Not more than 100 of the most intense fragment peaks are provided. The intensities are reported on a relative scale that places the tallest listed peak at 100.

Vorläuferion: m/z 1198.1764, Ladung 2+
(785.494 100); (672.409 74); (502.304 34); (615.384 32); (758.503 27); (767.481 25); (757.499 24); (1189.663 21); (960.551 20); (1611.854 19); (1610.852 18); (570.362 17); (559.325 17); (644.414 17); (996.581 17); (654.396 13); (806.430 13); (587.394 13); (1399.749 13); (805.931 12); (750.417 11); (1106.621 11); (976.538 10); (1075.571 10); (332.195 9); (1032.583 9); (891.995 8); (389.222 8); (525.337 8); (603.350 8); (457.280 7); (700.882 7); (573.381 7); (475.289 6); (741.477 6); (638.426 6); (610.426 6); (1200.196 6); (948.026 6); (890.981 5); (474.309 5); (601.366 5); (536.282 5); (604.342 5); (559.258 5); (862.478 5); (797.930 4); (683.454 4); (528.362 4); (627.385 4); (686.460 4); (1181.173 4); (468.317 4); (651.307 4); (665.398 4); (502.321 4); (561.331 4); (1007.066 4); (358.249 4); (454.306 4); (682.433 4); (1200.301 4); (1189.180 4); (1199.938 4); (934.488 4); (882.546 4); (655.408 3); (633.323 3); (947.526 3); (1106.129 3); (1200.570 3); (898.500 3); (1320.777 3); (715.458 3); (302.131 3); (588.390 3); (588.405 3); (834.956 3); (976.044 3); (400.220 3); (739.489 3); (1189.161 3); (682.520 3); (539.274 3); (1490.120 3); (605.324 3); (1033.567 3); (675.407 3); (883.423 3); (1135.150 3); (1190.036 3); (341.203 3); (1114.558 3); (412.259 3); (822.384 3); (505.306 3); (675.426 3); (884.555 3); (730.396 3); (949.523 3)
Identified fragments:
475.289,y4
603.350,y5
750.417,y6
960.551,y8
1075.571,y9
1399.749,y12
1610.852,y14
805.931,y14²⁺
862.478,y15²⁺
890.981,y16²⁺
947.526,y17²⁺
976.044,y18²⁺
1032.583,y19²⁺
1106.129,y20²⁺
332.195,b3
502.304,b5
615.384,b6
672.409,b7
785.494,b8
882.546,b9
996.581,b10
1320.777,b13
457.280,y4-H2O
654.396,b7-H2O
767.481,b8-H2O
474.309,a5
587.394,a6
644.414,a7
757.499,a8
1189.161,precursor-H2O²⁺
1189.663,precursor-NH3²⁺
389.222,internal-IFQ
536.282,internal-PNPNI
651.307,internal-PNPNID
806.430,y14²⁺ 13C
948.026,y17²⁺ 13C
1611.854,y14 13C
Candidates, best first:
1. AIFLGIGLPNPNIDPIFQNLTK	near certain
Chemical formula: C113H179N27O30
Bond coverage: 14 of 21
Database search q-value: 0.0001

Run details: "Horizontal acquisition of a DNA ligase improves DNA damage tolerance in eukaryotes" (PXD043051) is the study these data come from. Organism of origin: Adineta vaga. Conditions of this sample: material: whole animal soluble protein extract. Digestion protease: trypsin. Spectra were acquired on timsTOF Pro.